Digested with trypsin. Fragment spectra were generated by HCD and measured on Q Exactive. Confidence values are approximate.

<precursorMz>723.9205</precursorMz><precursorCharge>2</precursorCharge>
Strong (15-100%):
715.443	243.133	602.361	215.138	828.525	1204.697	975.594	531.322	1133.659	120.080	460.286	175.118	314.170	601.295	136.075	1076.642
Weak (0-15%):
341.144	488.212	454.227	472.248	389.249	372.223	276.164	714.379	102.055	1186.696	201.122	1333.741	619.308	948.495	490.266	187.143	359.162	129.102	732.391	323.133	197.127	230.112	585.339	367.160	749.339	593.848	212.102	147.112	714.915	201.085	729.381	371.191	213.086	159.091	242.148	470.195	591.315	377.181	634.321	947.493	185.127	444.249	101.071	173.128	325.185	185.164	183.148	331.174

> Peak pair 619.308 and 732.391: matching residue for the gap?
The interval measures 113.083 and matches leucine or isoleucine (L/I), residue mass 113.084.

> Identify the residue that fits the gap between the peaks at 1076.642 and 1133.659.
Spacing 57.017 -> glycine (G), residue mass 57.021.

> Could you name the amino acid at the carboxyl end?
The residue is arginine (R).

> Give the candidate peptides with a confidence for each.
{"IEAGTFLIAAAITR": "very high"}

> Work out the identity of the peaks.
y_7+ = 715.443, b_2+ = 243.133, y_6+ = 602.361, a_2+ = 215.138, y_8+ = 828.525, y_12+ = 1204.697, y_9+ = 975.594, y_5+ = 531.322, y_11+ = 1133.659, imm F = 120.080, y_4+ = 460.286, y_1+ = 175.118, b_3+ = 314.170, b_6-H2O+ = 601.295, y_10+ = 1076.642, b_5-H2O+ = 454.227, y_3+ = 389.249, y_3-NH3+ = 372.223, y_2+ = 276.164, b_7-H2O+ = 714.379, imm E = 102.055, y_12-H2O+ = 1186.696, y_13+ = 1333.741, b_6+ = 619.308, b_7+ = 732.391, internal AGT = 230.112, y_6-NH3+ = 585.339, y_12-H2O++ = 593.848, internal AGT-H2O = 212.102, parent-H2O++ = 714.915, internal EA = 201.085, b_4+ = 371.191, a_6+ = 591.315, internal AGTF = 377.181, internal IA = 185.127

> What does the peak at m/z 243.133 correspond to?
m/z 243.133 is b_2+: the first 2 residues (IE), charge 1+.

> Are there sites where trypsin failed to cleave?
Zero.

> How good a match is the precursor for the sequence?
+1.5 ppm, based on a calculated m/z of 723.9194.

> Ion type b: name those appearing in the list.
b2, b3, b4, b6 and b7.